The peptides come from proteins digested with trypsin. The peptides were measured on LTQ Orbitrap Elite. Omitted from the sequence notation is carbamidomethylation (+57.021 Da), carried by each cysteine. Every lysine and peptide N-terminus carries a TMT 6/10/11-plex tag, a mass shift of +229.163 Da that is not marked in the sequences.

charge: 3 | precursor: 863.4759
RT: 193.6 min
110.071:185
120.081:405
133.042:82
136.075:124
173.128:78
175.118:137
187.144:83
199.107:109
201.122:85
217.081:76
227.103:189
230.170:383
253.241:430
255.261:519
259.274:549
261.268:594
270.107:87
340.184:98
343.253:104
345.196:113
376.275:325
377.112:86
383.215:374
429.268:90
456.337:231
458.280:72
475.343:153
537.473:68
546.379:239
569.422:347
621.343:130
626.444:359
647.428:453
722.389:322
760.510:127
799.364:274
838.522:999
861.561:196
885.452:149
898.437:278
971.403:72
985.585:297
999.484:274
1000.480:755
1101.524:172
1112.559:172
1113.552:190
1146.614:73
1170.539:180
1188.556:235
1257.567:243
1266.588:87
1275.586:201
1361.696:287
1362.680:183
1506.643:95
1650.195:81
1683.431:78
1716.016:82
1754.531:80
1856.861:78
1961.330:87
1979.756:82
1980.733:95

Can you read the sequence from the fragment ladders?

For the precursor at m/z 863.4759 in charge state 3+, the neutral mass is 2587.406 Da.

y fragments, read from the C-terminus, starting with one water and one proton (19.018):
y1 376.275: +357.257 = K(+229.16)
y2 475.343: +99.068 = V
y3 546.379: +71.036 = A
y4 647.428: +101.049 = T
y5 760.510: +113.082 = L/I
y6 861.561: +101.051 = T
Spacing between the final y ion and MH+: 1726.85 = a gap, not read here

Start at 1.007 (a proton) and follow the b series from the N-terminus:
b1 345.196: +344.189 = D with the terminal +229.16
b2 458.280: +113.084 = L/I
b3 621.343: +163.063 = Y
b4 722.389: +101.046 = T
b5 885.452: +163.063 = Y
b6 1000.480: +115.028 = D
b7 1101.524: +101.044 = T
b8 1188.556: +87.032 = S
b9 1275.586: +87.030 = S

Given the precursor mass, the b ion at 1275.586 and the y ion at 861.561 break bonds that are 452.27 apart: a gap, not read here

Partial sequence: DLYTYDTSS[gap 452.27]TLTAVK. L stands for leucine or isoleucine, which have the same mass.

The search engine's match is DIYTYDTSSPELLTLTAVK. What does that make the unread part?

Gap 452.27 -> PELL (452.263)
Peptide mass: 2587.404 Da (calculated).

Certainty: high, 99%
Identified fragments:
136.075: immonium Y
230.170: intact tag
340.184: int. PEL
345.196: b1
376.275: y1
429.268: int. LTLT
458.280: b2
475.343: y2
546.379: y3
621.343: b3
647.428: y4
722.389: b4
760.510: y5
861.561: y6
885.452: b5
1000.480: b6
1101.524: b7
1170.539: b8-H2O
1188.556: b8
1275.586: b9